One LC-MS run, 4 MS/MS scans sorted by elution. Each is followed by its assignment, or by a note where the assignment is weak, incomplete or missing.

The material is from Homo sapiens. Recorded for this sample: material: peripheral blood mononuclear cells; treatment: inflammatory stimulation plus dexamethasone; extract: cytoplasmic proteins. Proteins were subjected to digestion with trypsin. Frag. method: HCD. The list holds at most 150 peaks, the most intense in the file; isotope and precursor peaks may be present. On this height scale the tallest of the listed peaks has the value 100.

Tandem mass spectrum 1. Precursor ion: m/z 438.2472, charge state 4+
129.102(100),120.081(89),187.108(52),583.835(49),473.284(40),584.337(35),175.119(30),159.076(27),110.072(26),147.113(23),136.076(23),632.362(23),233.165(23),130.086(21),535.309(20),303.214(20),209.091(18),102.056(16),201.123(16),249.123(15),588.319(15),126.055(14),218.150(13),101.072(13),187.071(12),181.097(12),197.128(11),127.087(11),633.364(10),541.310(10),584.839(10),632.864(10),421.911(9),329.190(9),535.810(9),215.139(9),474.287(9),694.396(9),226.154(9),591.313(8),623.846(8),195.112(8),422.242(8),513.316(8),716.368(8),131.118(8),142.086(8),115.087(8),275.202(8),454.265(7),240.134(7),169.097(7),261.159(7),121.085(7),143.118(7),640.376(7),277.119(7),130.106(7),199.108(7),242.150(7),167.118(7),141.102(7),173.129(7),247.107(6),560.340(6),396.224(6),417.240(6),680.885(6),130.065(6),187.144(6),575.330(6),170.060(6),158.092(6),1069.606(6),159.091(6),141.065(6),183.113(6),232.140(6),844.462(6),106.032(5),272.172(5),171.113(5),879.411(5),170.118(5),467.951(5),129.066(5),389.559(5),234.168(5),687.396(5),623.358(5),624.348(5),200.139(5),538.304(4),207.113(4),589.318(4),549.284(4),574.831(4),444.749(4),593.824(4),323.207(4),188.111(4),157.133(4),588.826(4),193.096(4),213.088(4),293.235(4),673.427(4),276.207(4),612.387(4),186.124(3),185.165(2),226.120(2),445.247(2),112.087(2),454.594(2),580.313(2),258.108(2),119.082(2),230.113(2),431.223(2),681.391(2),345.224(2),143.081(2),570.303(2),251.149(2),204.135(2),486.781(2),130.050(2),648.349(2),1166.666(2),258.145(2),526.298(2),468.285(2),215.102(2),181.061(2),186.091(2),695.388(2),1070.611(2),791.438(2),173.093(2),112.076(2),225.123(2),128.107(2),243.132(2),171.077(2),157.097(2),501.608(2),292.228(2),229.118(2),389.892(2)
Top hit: IFEPPPPKKQN[Deamidated]GAIGR
Est. probability: 0.98
Chemical formula: C80H128N22O22; Theoretical neutral mass: 1748.9574 Da; Mass error: +1.3 ppm; Share of listed intensity explained: 38%; Order taken from the database: I1-F2, Q10-N11, G12-A13
Annotation:
immonium F	120.081
y11++	583.835
y5+	473.284
y11++ M+1	584.337
y1+	175.119
y12++	632.362
a2+	233.165
y10++	535.309
immonium E	102.056
immonium Q	101.072
y12++ M+2	633.364
y11++ M+2	584.839
y12++ M+1	632.864
y12+++	421.911
y10++ M+1	535.810
y5+ M+1	474.287
y12-NH3++	623.846
y12+++ M+1	422.242
y7+	716.368
y13+++	454.265
b2+	261.159
immonium F M+1	121.085
int GAI	242.150
y13++	680.885
y1-NH3+	158.092
y10+	1069.606
y2+	232.140
y8+	844.462
y11+++	389.559
a2+ M+1	234.168
y12-NH3++ M+1	624.348
b8-H2O++	444.749
int PPK	323.207
b8-H2O++ M+1	445.247
immonium R-NH3	112.087
y13++ M+1	681.391
y3+	345.224
y9++	486.781
y11+	1166.666
y10+ M+1	1070.611
y11+++ M+1	389.892

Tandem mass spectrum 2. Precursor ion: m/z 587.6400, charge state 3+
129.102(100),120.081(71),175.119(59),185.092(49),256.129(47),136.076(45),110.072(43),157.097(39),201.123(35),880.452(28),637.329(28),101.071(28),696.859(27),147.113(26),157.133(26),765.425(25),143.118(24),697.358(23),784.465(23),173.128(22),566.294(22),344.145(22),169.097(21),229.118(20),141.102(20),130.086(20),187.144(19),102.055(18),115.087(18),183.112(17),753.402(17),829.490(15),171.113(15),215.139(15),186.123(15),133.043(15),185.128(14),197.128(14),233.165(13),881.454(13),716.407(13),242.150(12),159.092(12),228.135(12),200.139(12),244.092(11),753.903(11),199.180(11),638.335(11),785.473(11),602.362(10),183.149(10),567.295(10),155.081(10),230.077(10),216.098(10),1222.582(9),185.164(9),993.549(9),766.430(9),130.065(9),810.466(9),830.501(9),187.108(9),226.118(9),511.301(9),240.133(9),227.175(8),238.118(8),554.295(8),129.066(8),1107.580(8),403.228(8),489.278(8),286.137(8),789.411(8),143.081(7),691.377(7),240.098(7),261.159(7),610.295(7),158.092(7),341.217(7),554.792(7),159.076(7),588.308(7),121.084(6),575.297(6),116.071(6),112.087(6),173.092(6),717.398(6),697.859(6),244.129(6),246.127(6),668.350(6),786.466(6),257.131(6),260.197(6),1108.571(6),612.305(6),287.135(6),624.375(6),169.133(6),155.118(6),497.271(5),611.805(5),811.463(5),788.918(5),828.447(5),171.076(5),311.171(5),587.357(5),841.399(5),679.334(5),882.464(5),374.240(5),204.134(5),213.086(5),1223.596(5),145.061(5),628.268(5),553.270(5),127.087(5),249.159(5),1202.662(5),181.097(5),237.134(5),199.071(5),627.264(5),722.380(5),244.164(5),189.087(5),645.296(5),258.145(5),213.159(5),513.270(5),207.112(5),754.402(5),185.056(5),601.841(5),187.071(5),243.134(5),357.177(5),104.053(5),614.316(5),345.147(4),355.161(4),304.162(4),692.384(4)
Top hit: SPAIGLN[Deamidated]NLDKAYVER
Est. probability: 0.90
Chemical formula: C77H125N21O26; Theoretical neutral mass: 1759.9105 Da; Mass error: -7.0 ppm; Share of listed intensity explained: 33%; Order taken from the database: S1-P2
Annotation:
y1+	175.119
b2+	185.092
b3+	256.129
immonium Y	136.076
a2+	157.097
y7+	880.452
y5+	637.329
y12++	696.859
y6+	765.425
y12++ M+1	697.358
y4+	566.294
immonium E	102.055
y13++	753.402
y7+ M+1	881.454
int AIG	242.150
a3+	228.135
y13++ M+1	753.903
y5+ M+1	638.335
y4+ M+1	567.295
y6+ M+1	766.430
b3-H2O+	238.118
y9++	554.295
y9+	1107.580
y3+	403.228
y1-NH3+	158.092
y9++ M+1	554.792
immonium R-NH3	112.087
y12++ M+2	697.859
y11++	668.350
b3+ M+1	257.131
y10++ M+1	612.305
y2-NH3+	287.135
y8++	497.271
y10++	611.805
y14++	788.918
y15-H2O++	828.447
y7+ M+2	882.464
y13++ M+2	754.402
y2+	304.162

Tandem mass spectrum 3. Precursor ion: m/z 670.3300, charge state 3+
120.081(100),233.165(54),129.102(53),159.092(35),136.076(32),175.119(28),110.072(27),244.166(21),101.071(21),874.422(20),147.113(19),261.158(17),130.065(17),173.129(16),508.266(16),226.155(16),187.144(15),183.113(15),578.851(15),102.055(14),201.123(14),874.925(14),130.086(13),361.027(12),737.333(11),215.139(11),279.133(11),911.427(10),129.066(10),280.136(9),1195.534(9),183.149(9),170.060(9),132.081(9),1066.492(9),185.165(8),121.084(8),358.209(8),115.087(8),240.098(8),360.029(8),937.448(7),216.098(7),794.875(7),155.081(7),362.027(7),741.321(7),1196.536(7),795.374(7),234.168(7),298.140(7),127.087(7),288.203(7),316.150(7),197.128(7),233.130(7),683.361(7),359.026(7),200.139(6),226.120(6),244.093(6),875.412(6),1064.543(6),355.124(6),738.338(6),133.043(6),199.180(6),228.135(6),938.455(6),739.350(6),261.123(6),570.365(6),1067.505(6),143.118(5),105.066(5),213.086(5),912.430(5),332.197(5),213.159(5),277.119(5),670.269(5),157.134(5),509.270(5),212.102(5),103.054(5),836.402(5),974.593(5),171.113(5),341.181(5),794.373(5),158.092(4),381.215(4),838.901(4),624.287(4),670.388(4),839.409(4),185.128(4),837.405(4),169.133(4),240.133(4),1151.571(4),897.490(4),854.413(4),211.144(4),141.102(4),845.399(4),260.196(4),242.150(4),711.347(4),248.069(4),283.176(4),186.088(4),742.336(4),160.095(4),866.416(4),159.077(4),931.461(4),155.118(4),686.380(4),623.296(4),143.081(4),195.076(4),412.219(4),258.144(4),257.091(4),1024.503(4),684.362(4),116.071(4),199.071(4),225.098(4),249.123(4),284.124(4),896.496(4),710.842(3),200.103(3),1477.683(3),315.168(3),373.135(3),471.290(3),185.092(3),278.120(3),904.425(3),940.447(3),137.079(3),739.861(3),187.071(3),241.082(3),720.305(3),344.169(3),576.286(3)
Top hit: FIAAQGPKEETVNDFWR as its M+1 isotope
Est. probability: 0.75
Could also be: FIAAQ[Deamidated]GPKEETVNDFWR (confidence 0.10)
Annotation (first sequence):
immonium F	120.081
a2+	233.165
immonium W	159.092
y1+	175.119
immonium Q	101.071
y15++	874.422
b2+	261.158
y3+	508.266
immonium E	102.055
y15++ M+1	874.925
y5+	737.333
y9+	1195.534
y8+	1066.492
immonium F M+1	121.084
y7+	937.448
y13-NH3++	794.875
y9+ M+1	1196.536
y13-NH3++ M+1	795.374
a2+ M+1	234.168
y5+ M+1	738.338
y7+ M+1	938.455
y8+ M+1	1067.505
b3+	332.197
y3+ M+1	509.270
y6+	836.402
y13-H2O++	794.373
y1-NH3+	158.092
y14++	838.901
y14++ M+1	839.409
y6+ M+1	837.405
y11++ M+1	711.347
int GPK	283.176
immonium W M+1	160.095
y4+	623.296
int GPKE	412.219
y11++	710.842
int TVN	315.168
y5-NH3+	720.305
y2-NH3+	344.169

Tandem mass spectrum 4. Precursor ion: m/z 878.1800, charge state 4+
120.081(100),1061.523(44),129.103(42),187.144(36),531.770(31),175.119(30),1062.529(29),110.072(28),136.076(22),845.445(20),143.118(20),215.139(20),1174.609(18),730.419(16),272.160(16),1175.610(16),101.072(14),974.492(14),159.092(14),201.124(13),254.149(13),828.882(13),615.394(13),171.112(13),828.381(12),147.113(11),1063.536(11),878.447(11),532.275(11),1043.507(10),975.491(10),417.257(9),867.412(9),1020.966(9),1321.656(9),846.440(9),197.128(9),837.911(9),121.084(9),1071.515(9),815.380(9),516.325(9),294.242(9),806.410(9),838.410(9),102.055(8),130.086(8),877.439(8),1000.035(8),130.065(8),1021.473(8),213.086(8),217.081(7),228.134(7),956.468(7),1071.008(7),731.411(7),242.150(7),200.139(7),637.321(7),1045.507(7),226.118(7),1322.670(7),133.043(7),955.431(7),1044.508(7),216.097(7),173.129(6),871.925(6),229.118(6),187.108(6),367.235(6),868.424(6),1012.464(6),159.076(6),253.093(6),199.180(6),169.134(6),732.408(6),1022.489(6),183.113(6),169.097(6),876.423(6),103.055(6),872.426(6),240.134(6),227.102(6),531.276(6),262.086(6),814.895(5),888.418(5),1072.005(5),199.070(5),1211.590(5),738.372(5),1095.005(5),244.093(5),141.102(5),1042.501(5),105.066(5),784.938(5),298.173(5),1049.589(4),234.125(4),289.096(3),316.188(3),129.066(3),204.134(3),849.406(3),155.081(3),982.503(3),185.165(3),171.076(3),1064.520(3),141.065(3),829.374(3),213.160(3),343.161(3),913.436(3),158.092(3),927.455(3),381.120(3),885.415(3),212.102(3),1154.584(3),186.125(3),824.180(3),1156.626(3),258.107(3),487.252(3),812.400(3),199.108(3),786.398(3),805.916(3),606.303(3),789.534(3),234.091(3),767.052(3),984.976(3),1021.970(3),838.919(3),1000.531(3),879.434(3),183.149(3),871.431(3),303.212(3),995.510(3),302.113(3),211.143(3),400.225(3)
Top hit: AVTIHDTEKC[Carbamidomethyl]QAWDLGTNFFLSEDDVVNKR as its M+1 isotope
Est. probability: 0.85
Chemical formula: C153H234N42O51S; Theoretical neutral mass: 3507.6729 Da; Share of listed intensity explained: 60%; Order taken from the database: A1-V2, I4-D6, C10-W13, L15-G16, T17-N18
Annotation:
immonium F	120.081
y9+	1061.523
int TI-CO	187.144
y1+	175.119
y9+ M+1	1062.529
immonium H	110.072
y7+	845.445
a2+	143.118
int TI	215.139
y10+	1174.609
y6+	730.419
b3+	272.160
y10+ M+1	1175.610
immonium Q	101.072
y8+	974.492
immonium W	159.092
int VT	201.124
b3-H2O+	254.149
b14++ M+1	828.882
y5+	615.394
b2+	171.112
b14++	828.381
y9+ M+2	1063.536
y9-H2O+	1043.507
y8+ M+1	975.491
y3+	417.257
b8+	867.412
b18++	1020.966
y11+	1321.656
y7+ M+1	846.440
int TI-H2O	197.128
immonium F M+1	121.084
y4+	516.325
immonium E	102.055
b18++ M+1	1021.473
int DT	217.081
y8-H2O+	956.468
b6+	637.321
y9-H2O+ M+2	1045.507
y11+ M+1	1322.670
immonium C(cam)	133.043
b17-NH3++	955.431
y9-H2O+ M+1	1044.508
int TN	216.097
int VT-CO	173.129
int DL	229.118
b4-H2O+	367.235
b18-NH3++	1012.464
int GT	159.076
int HD	253.093
int VT-H2O	183.113
int DT-H2O	199.070
b7+	738.372
int C[Carbamidomethyl]Q	289.096
b8-H2O+	849.406
int GT-H2O	141.065
b16++	913.436
y1-NH3+	158.092
y16++	927.455
y17++	984.976
b18++ M+2	1021.970
y2+	303.212
b9+	995.510
int WD	302.113
y3-NH3+	400.225